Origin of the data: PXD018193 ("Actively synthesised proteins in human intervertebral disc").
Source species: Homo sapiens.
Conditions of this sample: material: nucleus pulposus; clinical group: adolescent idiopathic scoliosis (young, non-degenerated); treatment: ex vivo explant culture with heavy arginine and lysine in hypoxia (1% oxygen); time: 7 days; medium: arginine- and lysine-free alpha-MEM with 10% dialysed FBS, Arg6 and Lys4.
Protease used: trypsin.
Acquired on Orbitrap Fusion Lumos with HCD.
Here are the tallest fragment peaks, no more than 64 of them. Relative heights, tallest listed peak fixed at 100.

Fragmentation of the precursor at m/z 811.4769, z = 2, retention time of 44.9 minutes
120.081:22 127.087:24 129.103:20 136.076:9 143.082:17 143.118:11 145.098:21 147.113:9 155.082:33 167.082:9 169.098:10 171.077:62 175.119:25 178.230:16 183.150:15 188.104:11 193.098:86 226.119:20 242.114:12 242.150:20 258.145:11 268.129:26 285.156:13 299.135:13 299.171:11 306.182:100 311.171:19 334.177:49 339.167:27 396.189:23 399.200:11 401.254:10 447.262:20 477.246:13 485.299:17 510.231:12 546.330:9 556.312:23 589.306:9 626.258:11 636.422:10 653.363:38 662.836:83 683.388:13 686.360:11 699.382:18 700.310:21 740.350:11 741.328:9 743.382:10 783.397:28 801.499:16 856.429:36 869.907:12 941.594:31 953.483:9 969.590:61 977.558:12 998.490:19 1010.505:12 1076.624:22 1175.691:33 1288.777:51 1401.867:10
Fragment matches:
* 147.113 = y1 +K
* 556.312 = y5
* 653.363 = y6 +P
* 977.558 = y9 +RPA
* 1076.624 = y10 +V
* 1175.691 = y11 +V
* 1288.777 = y12 +I
* 1401.867 = y13 +L
* 334.177 = b2 +[Carbamidomethyl]-YL
* 447.262 = b3 +I
* 546.330 = b4 +V
* 801.499 = b6 +VR
* 969.590 = b8 +PA
* 485.299 = b8++
* 129.103 = y1-H2O
* 258.145 = y2-NH3
* 193.098 = a1
* 306.182 = a2
* 941.594 = a8
* 136.076 = immonium Y
Assignment: [Carbamidomethyl]-YLIVVRPAPPPSQK (prob. 0.60)
Neutral mass: 1620.939 Da